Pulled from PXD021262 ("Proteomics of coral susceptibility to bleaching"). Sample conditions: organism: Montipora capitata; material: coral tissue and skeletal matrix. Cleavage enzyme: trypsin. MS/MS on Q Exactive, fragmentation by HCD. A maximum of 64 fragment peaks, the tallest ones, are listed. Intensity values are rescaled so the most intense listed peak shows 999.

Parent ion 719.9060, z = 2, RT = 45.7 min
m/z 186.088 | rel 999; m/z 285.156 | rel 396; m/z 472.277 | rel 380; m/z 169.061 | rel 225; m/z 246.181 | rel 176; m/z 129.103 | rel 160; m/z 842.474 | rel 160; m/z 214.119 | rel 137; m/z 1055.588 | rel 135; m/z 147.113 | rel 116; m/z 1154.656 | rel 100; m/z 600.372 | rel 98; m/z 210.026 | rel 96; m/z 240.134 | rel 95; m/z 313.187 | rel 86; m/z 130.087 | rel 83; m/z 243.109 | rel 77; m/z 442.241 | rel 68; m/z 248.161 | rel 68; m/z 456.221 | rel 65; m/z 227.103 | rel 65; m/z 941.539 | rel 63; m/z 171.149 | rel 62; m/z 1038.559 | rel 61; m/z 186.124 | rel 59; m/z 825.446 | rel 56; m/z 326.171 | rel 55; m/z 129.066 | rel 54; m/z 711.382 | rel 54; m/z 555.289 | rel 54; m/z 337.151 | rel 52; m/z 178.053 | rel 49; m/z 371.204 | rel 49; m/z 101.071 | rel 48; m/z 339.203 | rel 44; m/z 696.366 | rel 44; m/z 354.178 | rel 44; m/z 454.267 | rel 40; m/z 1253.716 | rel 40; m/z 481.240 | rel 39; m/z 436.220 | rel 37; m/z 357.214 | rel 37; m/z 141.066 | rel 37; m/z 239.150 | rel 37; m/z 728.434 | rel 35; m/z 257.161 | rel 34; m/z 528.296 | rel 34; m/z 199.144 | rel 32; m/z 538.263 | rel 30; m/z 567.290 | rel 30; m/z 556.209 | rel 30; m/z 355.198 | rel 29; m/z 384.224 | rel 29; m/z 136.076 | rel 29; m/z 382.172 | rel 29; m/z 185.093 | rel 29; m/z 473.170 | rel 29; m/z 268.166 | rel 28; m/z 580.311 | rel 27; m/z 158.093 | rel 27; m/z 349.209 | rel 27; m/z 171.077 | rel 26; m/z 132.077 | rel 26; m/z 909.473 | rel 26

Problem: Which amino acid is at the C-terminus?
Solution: It is lysine (K).

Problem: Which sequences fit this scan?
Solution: GQVVNVNQKPEVK (0.99)

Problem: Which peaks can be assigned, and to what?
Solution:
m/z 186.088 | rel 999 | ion b2; m/z 285.156 | rel 396 | ion b3; m/z 472.277 | rel 380 | ion y4; m/z 169.061 | rel 225 | ion b2-NH3; m/z 246.181 | rel 176 | ion y2; m/z 129.103 | rel 160 | ion y1-H2O; m/z 842.474 | rel 160 | ion y7; m/z 214.119 | rel 137 | ion internal-VN; m/z 1055.588 | rel 135 | ion y9; m/z 147.113 | rel 116 | ion y1; m/z 1154.656 | rel 100 | ion y10; m/z 600.372 | rel 98 | ion y5; m/z 210.026 | rel 96 | ion ?; m/z 240.134 | rel 95 | ion ?; m/z 313.187 | rel 86 | ion internal-VVN; m/z 130.087 | rel 83 | ion y1-NH3; m/z 243.109 | rel 77 | ion internal-NQ; m/z 442.241 | rel 68 | ion ?; m/z 248.161 | rel 68 | ion ?; m/z 456.221 | rel 65 | ion internal-NVNQ; m/z 227.103 | rel 65 | ion internal-PE; m/z 941.539 | rel 63 | ion y8; m/z 171.149 | rel 62 | ion internal-VV-CO; m/z 1038.559 | rel 61 | ion y9-NH3; m/z 186.124 | rel 59 | ion internal-VN-CO; m/z 825.446 | rel 56 | ion y7-NH3; m/z 326.171 | rel 55 | ion internal-PEV; m/z 129.066 | rel 54 | ion ?; m/z 711.382 | rel 54 | ion b7; m/z 555.289 | rel 54 | ion ?; m/z 337.151 | rel 52 | ion ?; m/z 178.053 | rel 49 | ion ?; m/z 371.204 | rel 49 | ion internal-NQK; m/z 101.071 | rel 48 | ion Q immonium; m/z 339.203 | rel 44 | ion ?; m/z 696.366 | rel 44 | ion ?; m/z 354.178 | rel 44 | ion ?; m/z 454.267 | rel 40 | ion y4-H2O; m/z 1253.716 | rel 40 | ion y11; m/z 481.240 | rel 39 | ion b5-NH3; m/z 436.220 | rel 37 | ion ?; m/z 357.214 | rel 37 | ion y3-H2O; m/z 141.066 | rel 37 | ion ?; m/z 239.150 | rel 37 | ion ?; m/z 728.434 | rel 35 | ion y6; m/z 257.161 | rel 34 | ion a3; m/z 528.296 | rel 34 | ion y9(2+); m/z 199.144 | rel 32 | ion internal-VV; m/z 538.263 | rel 30 | ion ?; m/z 567.290 | rel 30 | ion ?; m/z 556.209 | rel 30 | ion ?; m/z 355.198 | rel 29 | ion internal-KPE; m/z 384.224 | rel 29 | ion b4; m/z 136.076 | rel 29 | ion ?; m/z 382.172 | rel 29 | ion ?; m/z 185.093 | rel 29 | ion ?; m/z 473.170 | rel 29 | ion ?; m/z 268.166 | rel 28 | ion ?; m/z 580.311 | rel 27 | ion b6-NH3; m/z 158.093 | rel 27 | ion a2; m/z 349.209 | rel 27 | ion ?; m/z 171.077 | rel 26 | ion ?; m/z 132.077 | rel 26 | ion ?; m/z 909.473 | rel 26 | ion ?

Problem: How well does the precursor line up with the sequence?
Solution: The deviation from the calculated m/z of 719.9043 is +2.4 ppm.

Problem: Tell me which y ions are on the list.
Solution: y1, y2, y4, y5, y6, y7, y8, y9, y10 and y11.

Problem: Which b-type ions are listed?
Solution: b2, b3, b4 and b7.

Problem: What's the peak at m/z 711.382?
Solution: mz=711.382; ion=b7; description=the first 7 residues (GQVVNVN), charge 1+